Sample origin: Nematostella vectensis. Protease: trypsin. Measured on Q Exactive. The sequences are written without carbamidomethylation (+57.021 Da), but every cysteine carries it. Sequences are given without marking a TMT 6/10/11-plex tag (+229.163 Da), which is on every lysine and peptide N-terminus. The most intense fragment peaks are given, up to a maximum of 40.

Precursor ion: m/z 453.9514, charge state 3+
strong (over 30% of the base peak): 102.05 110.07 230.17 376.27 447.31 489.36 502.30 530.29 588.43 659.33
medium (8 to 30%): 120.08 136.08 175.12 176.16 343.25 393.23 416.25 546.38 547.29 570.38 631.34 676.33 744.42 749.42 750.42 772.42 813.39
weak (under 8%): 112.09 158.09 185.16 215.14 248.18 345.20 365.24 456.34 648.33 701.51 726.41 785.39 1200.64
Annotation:
- 102.05: immonium E
- 110.07: immonium H
- 136.08: immonium Y
- 230.17: whole tag
- 365.24: a(1)
- 376.27: y(1)
- 393.23: b(1)
- 489.36: y(2)
- 502.30: a(2)
- 530.29: b(2)
- 588.43: y(3)
- 631.34: a(3)
- 659.33: b(3)
- 701.51: y(4)
- 744.42: a(4)
- 772.42: b(4)
Best match: YHEIVIK
Chance of being right: 99%
Elemental formula: C59[13C]8H108N12[15N]2O15; Calculated mass: 1358.8328 Da; Precursor mass error: -0.3 ppm; Matched intensity: 71%; Bonds covered: 6 of 6